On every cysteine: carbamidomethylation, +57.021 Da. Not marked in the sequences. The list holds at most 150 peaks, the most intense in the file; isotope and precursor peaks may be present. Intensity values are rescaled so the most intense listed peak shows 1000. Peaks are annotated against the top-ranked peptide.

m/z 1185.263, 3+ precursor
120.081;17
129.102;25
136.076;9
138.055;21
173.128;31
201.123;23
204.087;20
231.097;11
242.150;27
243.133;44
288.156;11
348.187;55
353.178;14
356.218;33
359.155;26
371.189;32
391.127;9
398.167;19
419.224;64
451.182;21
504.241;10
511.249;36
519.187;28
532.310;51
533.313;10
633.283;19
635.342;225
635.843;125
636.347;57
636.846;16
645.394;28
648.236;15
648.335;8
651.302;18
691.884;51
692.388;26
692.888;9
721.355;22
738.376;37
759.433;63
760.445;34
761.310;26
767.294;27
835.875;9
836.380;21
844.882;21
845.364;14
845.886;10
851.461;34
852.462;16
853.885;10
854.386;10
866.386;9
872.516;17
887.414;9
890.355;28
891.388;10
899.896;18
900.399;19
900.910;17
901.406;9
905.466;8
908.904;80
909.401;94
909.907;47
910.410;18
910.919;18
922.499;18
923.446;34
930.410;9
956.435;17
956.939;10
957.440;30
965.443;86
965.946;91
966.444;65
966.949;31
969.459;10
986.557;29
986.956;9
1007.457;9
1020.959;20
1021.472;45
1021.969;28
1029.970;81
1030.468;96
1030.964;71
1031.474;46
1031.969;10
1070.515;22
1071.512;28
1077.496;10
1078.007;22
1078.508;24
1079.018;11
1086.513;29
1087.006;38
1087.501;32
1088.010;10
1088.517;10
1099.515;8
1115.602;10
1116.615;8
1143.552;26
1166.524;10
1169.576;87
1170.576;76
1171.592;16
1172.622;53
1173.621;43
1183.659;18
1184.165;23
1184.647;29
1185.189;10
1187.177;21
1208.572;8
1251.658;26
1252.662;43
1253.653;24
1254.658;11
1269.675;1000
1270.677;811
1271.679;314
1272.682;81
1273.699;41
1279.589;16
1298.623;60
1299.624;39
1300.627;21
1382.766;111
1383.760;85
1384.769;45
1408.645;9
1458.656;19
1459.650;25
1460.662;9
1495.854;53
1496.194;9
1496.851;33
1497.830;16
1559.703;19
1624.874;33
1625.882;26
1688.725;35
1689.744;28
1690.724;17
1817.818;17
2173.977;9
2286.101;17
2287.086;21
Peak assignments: 348.187 is y4, 419.224 is y5 +A, 532.310 is y6 +L, 645.394 is y7 +L, 759.433 is y8 +N, 872.516 is y9 +I, 986.557 is y10 +N, 1115.602 is y11 +E, 1172.622 is y12 +G, 1269.675 is y13 +P, 635.342 is y13^2+, 1382.766 is y14 +L, 691.884 is y14^2+, 1495.854 is y15 +L, 1624.874 is y16 +E, 201.123 is b2 +SL, 288.156 is b3 +S, 651.302 is b6 +SFE, 923.446 is b9 +SGK, 1070.515 is b10 +F, 1169.576 is b11 +V, 1298.623 is b12 +E, 1458.656 is b13 +C, 1559.703 is b14 +T, 1688.725 is b15 +E, 844.882 is b15^2+, 908.904 is b16^2+ +Q, 965.443 is b17^2+ +L, 1029.970 is b18^2+ +E, 1086.513 is b19^2+ +L, 129.102 is y1-H2O, 1251.658 is y13-H2O, 1252.662 is y13-NH3, 504.241 is b5-H2O, 633.283 is b6-H2O, 835.875 is b15-H2O^2+, 899.896 is b16-H2O^2+, 956.435 is b17-H2O^2+, 1020.959 is b18-H2O^2+, 1077.496 is b19-H2O^2+, 1078.007 is b19-NH3^2+, 173.128 is a2, 231.097 is int(TE), 242.150 is int(QL), 243.133 is int(LE), 356.218 is int(LEL), 359.155 is int(TEQ), 391.127 is int(ECT), 398.167 is int(PGEN), 451.182 is int(SSFE), 511.249 is int(PGENI), 519.187 is int(CTEQ), 120.081 is imm. F, 533.313 is y6 M+1, 635.843 is y13^2+ M+1, 636.347 is y13^2+ M+2, 636.846 is y13^2+ M+3, 692.388 is y14^2+ M+1, 692.888 is y14^2+ M+2, 900.399 is b16-H2O^2+ M+1, 909.401 is b16^2+ M+1, 909.907 is b16^2+ M+2, 910.410 is b16^2+ M+3, 956.939 is b17-H2O^2+ M+1, 965.946 is b17^2+ M+1, 966.444 is b17^2+ M+2, 966.949 is b17^2+ M+3, 1030.468 is b18^2+ M+1, 1030.964 is b18^2+ M+2, 1031.474 is b18^2+ M+3, 1071.512 is b10 M+1, 1078.508 is b19-NH3^2+ M+1, 1079.018 is b19-NH3^2+ M+2, 1087.006 is b19^2+ M+1, 1087.501 is b19^2+ M+2, 1088.010 is b19^2+ M+3, 1116.615 is y11 M+1, 1170.576 is b11 M+1, 1173.621 is y12 M+1, 1270.677 is y13 M+1, 1271.679 is y13 M+2, 1272.682 is y13 M+3, 1299.624 is b12 M+1, 1300.627 is b12 M+2, 1383.760 is y14 M+1, 1384.769 is y14 M+2, 1459.650 is b13 M+1, 1460.662 is b13 M+2, 1496.851 is y15 M+1, 1625.882 is y16 M+1
Possible sequences: {"SLSSFESGKFVECTEQLELLPGENINLLAGGSK": 0.99}
PTMs: only the fixed ones; Elemental formula: C155H249N39O54S; Calculated mass: 3552.7658 Da; Matched intensity: 84%; Protein match: Serine/threonine-protein kinase SMG1 (SMG1, Q96Q15); Location: 1233-1265; Protein's organism: Homo sapiens; Precursor neutral mass: 3552.767 Da

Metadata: The sample was obtained from Homo sapiens. Recorded for this sample: extract: whole proteome; method: triplex SILAC (light/medium/heavy), basic reversed-phase fractionation, Q Exactive; silac mix: light lenalidomide 1 uM, medium lenalidomide 10 uM, heavy DMSO; fraction: 15. The sample was digested using trypsin. Peptide fragmentation: HCD.